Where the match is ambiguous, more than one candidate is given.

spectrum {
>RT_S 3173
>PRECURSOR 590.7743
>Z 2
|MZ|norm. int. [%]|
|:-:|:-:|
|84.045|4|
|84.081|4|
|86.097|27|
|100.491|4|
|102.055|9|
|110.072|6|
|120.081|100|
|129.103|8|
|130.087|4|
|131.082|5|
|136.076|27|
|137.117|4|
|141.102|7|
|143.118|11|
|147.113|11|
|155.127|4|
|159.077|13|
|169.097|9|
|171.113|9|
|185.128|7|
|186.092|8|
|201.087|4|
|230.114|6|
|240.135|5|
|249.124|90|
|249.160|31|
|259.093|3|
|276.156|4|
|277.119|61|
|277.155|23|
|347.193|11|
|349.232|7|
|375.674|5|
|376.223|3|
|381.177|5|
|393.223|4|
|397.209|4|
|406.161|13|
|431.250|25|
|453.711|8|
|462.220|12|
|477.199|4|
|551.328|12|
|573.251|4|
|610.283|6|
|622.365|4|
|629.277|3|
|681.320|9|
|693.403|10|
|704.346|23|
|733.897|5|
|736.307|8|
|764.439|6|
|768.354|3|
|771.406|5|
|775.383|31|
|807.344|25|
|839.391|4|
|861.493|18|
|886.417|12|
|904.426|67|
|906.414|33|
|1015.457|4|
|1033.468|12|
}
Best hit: FQ[Deamidated]EALEDAEK 99%
Formula: C51H77N11O21; Calculated monoisotopic mass: 1179.5295 Da; Explained intensity: 58%; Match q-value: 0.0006; Order not fixed by the main ion series: L5-E6
Fragment matches: imm. E-H2O = 84.045, imm. K-NH3 = 84.081, imm. L/I = 86.097, imm. E = 102.055, imm. F = 120.081, y1-H2O = 129.103, y1-NH3 = 130.087, y1 = 147.113, int. AL = 185.128, int. EA = 201.087, a2 = 249.124, int. Q[Deamidated]E = 259.093, y2 = 276.156, b2 = 277.119, y3 = 347.193, b3 = 406.161, y4 = 462.220, b4 = 477.199, b5-NH3 = 573.251, y6 = 704.346, y7 = 775.383, y8-H2O = 886.417, y8 = 904.426, y9-H2O = 1015.457, y9 = 1033.468

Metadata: Biological source: Drosophila melanogaster. Recorded for this sample: strain: S2R+; material: cells; silac mix: Hakai knockdown (heavy) vs lacZ control knockdown (light), forward. Cleavage enzyme: trypsin. Fragment spectra were generated by HCD and measured on Q Exactive Plus.